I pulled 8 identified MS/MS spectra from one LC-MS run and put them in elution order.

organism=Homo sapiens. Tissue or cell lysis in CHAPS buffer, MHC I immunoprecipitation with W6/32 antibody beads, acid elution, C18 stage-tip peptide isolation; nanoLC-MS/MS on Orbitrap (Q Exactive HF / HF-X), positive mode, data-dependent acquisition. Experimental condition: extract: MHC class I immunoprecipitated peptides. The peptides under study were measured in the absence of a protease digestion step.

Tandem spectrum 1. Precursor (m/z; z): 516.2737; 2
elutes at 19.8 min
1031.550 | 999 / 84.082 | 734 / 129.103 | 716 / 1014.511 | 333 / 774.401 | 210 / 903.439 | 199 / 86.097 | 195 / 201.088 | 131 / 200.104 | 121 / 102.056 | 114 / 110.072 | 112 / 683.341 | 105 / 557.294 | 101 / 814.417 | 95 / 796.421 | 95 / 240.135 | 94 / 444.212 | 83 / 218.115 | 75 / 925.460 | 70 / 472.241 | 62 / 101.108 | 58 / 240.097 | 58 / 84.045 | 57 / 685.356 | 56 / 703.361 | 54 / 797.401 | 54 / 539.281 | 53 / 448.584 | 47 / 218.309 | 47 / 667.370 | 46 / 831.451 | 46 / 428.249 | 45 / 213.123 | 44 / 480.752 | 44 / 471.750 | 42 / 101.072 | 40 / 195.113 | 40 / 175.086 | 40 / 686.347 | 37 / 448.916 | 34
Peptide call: KEADKLEQA
ID confidence: very high, 98%
Other possibilities: none in contention
Modified residues: none | Calculated mass: 1030.5295 Da | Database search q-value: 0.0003
Annotated peaks: 84.082 is immonium K-17; 774.401 is y7; 903.439 is y8; 86.097 is immonium L/I; 201.088 is y2-17; 200.104 is y2-18; 102.056 is immonium E; 814.417 is b7; 796.421 is b7-18; 240.135 is b2-18; 444.212 is b4; 218.115 is y2; 925.460 is b8-17; 101.108 is a1; 84.045 is immonium E-18; 685.356 is y6-18; 703.361 is y6; 797.401 is b7-17; 667.370 is b6-18; 428.249 is internal ADKL; 471.750 is b8^2; 101.072 is immonium Q; 686.347 is y6-17

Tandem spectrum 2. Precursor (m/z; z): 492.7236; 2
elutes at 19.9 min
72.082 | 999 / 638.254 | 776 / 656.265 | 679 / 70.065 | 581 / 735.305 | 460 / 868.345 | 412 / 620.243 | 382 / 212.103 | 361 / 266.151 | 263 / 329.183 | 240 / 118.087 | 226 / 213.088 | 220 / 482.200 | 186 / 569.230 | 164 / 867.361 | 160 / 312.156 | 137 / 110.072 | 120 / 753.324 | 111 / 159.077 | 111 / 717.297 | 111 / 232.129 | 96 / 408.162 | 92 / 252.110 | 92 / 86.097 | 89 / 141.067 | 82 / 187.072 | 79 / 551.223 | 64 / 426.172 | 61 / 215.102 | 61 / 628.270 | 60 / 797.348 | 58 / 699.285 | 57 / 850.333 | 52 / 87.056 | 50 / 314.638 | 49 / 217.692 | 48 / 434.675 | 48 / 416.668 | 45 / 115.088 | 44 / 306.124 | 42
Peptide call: TEHNSSPNV
ID confidence: very high, 99%
Other possibilities: none in contention
Modified residues: none | Calculated mass: 983.4308 Da | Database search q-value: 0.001
Annotated peaks: 72.082 is immonium V; 638.254 is b6-18; 656.265 is b6; 70.065 is immonium P; 735.305 is b7-18; 212.103 is internal PN; 329.183 is y3; 118.087 is y1; 213.088 is b2-18; 482.200 is b4; 569.230 is b5; 867.361 is b8; 312.156 is y3-17; 110.072 is immonium H; 753.324 is b7; 232.129 is y2; 252.110 is internal HN; 551.223 is b5-18; 426.172 is internal HNSS; 215.102 is y2-17; 628.270 is a6; 850.333 is b8-17; 87.056 is immonium N

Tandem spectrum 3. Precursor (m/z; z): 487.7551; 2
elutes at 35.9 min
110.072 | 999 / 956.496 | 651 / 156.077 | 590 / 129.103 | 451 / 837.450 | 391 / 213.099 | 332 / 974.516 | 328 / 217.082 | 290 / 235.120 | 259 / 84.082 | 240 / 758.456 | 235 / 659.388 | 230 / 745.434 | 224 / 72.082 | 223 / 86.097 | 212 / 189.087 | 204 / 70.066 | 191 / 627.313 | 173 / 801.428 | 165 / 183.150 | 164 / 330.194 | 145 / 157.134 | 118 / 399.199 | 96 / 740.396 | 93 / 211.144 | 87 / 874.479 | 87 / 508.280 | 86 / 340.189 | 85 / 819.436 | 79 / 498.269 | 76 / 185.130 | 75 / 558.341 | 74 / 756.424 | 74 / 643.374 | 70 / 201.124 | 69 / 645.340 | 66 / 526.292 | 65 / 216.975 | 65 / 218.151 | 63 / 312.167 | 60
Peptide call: HPIEVSVGH
ID confidence: high, 90%
Other possibilities: none in contention
Modified residues: none | Calculated mass: 973.4981 Da | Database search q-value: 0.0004
Annotated peaks: 110.072 is immonium H; 156.077 is y1; 837.450 is y8; 213.099 is y2; 235.120 is b2; 72.082 is immonium V; 86.097 is immonium L/I; 70.066 is immonium P; 627.313 is y6; 801.428 is b8-18; 183.150 is internal PI-28; 330.194 is b3-18; 399.199 is y4; 740.396 is y7; 211.144 is internal PI; 340.189 is internal PIE; 819.436 is b8; 498.269 is y5; 645.340 is b6-18; 526.292 is internal PIEVS; 312.167 is y3

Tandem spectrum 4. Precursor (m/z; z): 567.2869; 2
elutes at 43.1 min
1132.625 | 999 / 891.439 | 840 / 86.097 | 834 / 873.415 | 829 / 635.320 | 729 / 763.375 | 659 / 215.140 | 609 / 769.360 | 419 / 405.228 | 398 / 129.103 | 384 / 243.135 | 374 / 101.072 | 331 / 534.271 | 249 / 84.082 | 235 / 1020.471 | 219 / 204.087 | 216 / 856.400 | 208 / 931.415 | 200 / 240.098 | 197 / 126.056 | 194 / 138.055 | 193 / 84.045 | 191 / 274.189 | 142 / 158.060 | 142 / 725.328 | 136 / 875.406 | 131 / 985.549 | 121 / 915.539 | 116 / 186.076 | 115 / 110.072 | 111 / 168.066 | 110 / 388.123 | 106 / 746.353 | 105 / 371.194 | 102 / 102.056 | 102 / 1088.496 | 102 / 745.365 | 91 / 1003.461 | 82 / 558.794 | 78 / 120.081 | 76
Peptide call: LEQQTEMRV
ID confidence: very high, 99%
Other possibilities: none in contention
Modified residues: none | Calculated mass: 1132.5547 Da | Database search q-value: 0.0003
Annotated peaks: 891.439 is y7; 86.097 is immonium L/I; 635.320 is y5; 763.375 is y6; 215.140 is a2; 405.228 is y3; 243.135 is b2; 101.072 is immonium Q; 534.271 is y4; 1020.471 is y8; 84.045 is immonium E-18; 274.189 is y2; 746.353 is y6-17; 371.194 is b3; 102.056 is immonium E; 745.365 is y6-18; 1003.461 is y8-17

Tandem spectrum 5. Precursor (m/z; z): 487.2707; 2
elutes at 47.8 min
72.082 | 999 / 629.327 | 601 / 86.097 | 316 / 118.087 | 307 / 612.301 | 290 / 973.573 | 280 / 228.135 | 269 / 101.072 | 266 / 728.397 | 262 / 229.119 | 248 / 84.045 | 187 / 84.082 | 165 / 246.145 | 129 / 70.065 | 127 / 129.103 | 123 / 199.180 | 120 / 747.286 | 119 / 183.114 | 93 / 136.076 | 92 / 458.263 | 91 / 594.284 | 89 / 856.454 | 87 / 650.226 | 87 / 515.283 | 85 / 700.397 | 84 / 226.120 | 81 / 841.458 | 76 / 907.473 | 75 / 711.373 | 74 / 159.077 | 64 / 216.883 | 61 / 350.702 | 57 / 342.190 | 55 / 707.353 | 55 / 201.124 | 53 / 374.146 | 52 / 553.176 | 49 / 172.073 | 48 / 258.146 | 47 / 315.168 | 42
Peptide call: KESIGNVQV
ID confidence: very high, 99%
Other possibilities: none in contention
Modified residues: none | Calculated mass: 972.5240 Da | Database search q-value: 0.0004
Annotated peaks: 72.082 is immonium V; 629.327 is b6; 86.097 is immonium L/I; 118.087 is y1; 612.301 is b6-17; 228.135 is y2-18; 101.072 is immonium Q; 728.397 is b7; 229.119 is y2-17; 84.045 is immonium E-18; 84.082 is immonium K-17; 246.145 is y2; 183.114 is internal SI-18; 458.263 is b4; 856.454 is b8; 515.283 is b5; 700.397 is a7; 711.373 is b7-17; 201.124 is internal SI; 172.073 is internal GN; 258.146 is b2; 315.168 is b6^2

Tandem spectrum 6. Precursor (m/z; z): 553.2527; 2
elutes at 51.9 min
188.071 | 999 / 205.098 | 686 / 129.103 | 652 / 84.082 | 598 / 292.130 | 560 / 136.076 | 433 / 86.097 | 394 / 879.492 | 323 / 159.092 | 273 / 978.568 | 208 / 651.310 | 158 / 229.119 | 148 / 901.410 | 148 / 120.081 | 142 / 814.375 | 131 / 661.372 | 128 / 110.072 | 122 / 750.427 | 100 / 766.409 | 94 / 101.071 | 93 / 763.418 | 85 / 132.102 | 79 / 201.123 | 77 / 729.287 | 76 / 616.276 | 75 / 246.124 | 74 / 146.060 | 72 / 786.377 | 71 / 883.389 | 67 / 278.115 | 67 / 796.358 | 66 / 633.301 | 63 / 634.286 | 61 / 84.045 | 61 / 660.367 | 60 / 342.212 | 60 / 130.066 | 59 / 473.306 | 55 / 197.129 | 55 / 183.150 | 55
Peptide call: KSAYNSYSW
ID confidence: high, 90%
Other possibilities: none in contention
Modified residues: none | Calculated mass: 1104.4876 Da | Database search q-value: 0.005
Annotated peaks: 205.098 is y1; 84.082 is immonium K-17; 292.130 is y2; 136.076 is immonium Y; 159.092 is immonium W; 651.310 is b6; 901.410 is b8; 814.375 is b7; 786.377 is a7; 883.389 is b8-18; 796.358 is b7-18; 633.301 is b6-18; 634.286 is b6-17

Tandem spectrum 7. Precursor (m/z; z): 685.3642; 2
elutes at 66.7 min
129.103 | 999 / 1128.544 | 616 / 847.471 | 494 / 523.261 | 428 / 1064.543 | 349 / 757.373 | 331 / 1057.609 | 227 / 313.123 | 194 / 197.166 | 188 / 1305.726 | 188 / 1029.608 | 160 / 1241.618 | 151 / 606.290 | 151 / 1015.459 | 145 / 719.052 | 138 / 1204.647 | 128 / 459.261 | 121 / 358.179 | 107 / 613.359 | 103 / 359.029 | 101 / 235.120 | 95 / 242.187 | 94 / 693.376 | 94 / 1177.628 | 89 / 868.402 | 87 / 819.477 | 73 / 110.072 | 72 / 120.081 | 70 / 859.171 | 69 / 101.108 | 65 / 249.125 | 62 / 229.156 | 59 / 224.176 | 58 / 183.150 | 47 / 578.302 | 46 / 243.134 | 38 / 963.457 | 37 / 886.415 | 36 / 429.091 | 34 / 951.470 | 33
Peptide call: KILEEPHPLM[Oxidation]F
ID confidence: very high, 99%
Other possibilities: none in contention
Modified residues: oxidation on M10 | Calculated mass: 1368.7112 Da | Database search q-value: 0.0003
Annotated peaks: 1128.544 is y9; 847.471 is b7; 523.261 is y4; 1064.543 is y9-64; 757.373 is y6; 1057.609 is b9; 313.123 is y2; 1029.608 is a9; 1241.618 is y10; 1015.459 is y8; 1204.647 is b10; 459.261 is y4-64; 358.179 is internal PLM[Oxidation]; 613.359 is b5; 235.120 is internal PH; 242.187 is b2; 693.376 is y6-64; 1177.628 is y10-64; 868.402 is y7-18; 819.477 is a7; 110.072 is immonium H; 120.081 is immonium F; 101.108 is a1; 249.125 is y2-64; 224.176 is b2-18; 243.134 is internal LE; 886.415 is y7

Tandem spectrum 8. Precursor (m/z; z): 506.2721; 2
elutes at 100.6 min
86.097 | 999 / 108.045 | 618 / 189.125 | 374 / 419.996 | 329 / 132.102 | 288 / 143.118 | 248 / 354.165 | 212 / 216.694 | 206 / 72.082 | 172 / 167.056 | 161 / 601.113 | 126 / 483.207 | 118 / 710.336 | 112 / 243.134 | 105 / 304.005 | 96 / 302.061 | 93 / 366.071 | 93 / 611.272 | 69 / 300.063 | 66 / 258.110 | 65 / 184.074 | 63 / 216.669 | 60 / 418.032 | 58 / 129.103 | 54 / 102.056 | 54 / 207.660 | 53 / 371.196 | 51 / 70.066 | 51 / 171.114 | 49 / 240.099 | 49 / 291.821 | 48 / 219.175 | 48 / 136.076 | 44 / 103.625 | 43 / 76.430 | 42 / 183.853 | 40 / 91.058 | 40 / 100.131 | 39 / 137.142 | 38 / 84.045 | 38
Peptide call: [Gln->pyro-Glu]-QELEQVLGI
ID confidence: very high, 99%
Other possibilities: none in contention
Modified residues: cyclisation to pyroglutamate on the N-terminus | Calculated mass: 1010.5284 Da | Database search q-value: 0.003
Annotated peaks: 86.097 is immonium L/I; 189.125 is y2; 132.102 is y1; 354.165 is b3; 72.082 is immonium V; 483.207 is b4; 710.336 is b6; 243.134 is internal EL; 611.272 is b5; 258.110 is internal EQ; 102.056 is immonium E; 371.196 is internal LEQ; 171.114 is y2-18; 240.099 is internal EQ-18; 84.045 is a1